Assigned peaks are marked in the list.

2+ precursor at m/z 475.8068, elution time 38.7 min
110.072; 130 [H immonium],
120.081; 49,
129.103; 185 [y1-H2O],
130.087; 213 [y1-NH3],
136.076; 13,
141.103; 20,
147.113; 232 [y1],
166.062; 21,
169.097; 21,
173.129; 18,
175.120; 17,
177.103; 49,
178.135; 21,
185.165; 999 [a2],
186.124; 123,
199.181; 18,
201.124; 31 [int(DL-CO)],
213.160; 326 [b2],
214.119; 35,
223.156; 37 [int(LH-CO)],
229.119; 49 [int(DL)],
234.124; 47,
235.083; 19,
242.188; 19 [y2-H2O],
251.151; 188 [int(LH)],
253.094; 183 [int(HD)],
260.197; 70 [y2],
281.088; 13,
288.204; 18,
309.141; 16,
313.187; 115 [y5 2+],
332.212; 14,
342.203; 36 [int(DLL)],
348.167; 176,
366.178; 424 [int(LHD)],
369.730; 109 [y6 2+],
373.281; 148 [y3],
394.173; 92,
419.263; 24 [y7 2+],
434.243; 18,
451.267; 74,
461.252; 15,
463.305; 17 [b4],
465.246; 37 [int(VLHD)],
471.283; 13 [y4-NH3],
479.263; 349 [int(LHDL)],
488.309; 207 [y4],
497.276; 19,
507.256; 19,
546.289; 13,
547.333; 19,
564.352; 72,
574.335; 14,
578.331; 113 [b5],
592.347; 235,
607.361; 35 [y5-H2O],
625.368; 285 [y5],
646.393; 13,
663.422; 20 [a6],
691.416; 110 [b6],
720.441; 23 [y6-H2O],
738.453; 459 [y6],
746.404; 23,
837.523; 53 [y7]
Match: LVLHDLLK
Confidence: high, 99%
Mods: none | Calculated monoisotopic mass: 949.5961 Da | Precursor error: +3.1 ppm | Intensity explained: 80% | Bonds covered: 7 of 7

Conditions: The sample was sourced from Homo sapiens. Dissociation method: HCD.